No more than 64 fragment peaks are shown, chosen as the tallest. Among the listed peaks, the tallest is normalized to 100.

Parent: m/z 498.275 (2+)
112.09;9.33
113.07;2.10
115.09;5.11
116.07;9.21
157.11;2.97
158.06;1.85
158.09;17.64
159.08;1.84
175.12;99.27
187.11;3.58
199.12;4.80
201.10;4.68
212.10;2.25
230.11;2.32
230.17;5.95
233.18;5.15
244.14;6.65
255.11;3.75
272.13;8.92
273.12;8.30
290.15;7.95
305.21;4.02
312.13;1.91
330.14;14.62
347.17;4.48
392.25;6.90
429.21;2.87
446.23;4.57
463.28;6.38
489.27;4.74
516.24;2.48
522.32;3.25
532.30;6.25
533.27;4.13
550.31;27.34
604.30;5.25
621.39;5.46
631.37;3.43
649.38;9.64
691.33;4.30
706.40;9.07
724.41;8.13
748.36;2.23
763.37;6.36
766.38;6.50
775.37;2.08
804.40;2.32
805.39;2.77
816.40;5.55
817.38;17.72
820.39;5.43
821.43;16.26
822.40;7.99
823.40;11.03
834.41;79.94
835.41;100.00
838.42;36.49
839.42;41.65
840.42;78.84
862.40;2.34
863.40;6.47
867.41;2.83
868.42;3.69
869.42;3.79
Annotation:
175.12,y1 +R
290.15,y2 +D
347.17,y3 +G
446.23,y4 +V
533.27,y5 +S
604.30,y6 +A
392.25,b1 +(+304.21)-S
463.28,b2 +A
550.31,b3 +S
649.38,b4 +V
706.40,b5 +G
821.43,b6 +D
157.11,y1-18
158.09,y1-17
272.13,y2-18
273.12,y2-17
330.14,y3-17
429.21,y4-17
516.24,y5-17
532.30,b3-18
631.37,b4-18
522.32,a3
621.39,a4
489.27,parent-18^2+
112.09,immonium R-17
305.21,intact tag
Interpretation: (+304.21)-SASVGDR (prob. 0.99)
Monoisotopic mass: 994.5368 Da | Explained intensity: 37% | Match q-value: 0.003 | Neutral mass: 994.535 Da | Peptide ends: one end was not made by the enzyme | Order taken from the database: none

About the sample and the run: Sample origin: Homo sapiens. Protein digestion was performed with trypsin. These are HCD spectra acquired on Orbitrap Exploris 480.